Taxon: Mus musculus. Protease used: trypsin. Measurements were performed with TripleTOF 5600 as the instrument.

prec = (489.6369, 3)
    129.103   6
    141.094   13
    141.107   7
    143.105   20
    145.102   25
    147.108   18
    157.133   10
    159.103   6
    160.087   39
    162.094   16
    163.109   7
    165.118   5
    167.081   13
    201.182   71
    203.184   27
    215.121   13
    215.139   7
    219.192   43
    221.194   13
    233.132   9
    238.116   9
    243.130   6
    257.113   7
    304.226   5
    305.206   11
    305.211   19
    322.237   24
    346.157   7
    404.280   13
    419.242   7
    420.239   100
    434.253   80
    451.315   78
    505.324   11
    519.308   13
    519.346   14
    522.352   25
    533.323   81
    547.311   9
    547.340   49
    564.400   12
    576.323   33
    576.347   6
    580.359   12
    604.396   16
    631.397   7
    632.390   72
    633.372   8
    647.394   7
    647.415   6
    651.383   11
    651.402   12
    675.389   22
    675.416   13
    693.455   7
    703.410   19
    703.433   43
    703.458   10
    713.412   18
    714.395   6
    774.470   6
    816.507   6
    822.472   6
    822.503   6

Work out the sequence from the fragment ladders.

The 3+ precursor ion, m/z 489.6369, has neutral mass 1465.889 Da.

Here is the y series, read from the C-terminus and starting from water plus a proton (19.018):
y1 451.315: +432.297 = K(+304.21)
y2 522.352: +71.037 = A
y3 651.402: +129.050 = E
Step from the last y ion to MH+: 815.49 = a stretch that the mass alone does not identify

The b-ion series, read from the N-terminus, with a start of 1.007 (one proton):
b1 420.239: +419.232 = D with the terminal +304.21
b2 533.323: +113.084 = L/I
b3 632.390: +99.067 = V
b4 703.433: +71.043 = A
b5 816.507: +113.074 = L/I
From the final b ion to the whole peptide (MH+ minus water): 632.38 = a stretch that the mass alone does not identify

Answer: the peptide is [+304.2054]-DLVAIEAK[+304.2054], with calculated mass 1465.897 Da. The steps do not tell L from I, so the letters chosen there are not shown by the ladders.

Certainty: almost certain, 99%
Fragment ions: intact tag at 305.211 | b1 at 420.239 | y1 at 451.315 | a2 at 505.324 | y2 at 522.352 | b2 at 533.323 | a3 at 604.396 | b3 at 632.390 | y3 at 651.402 | b4 at 703.433 | b5 at 816.507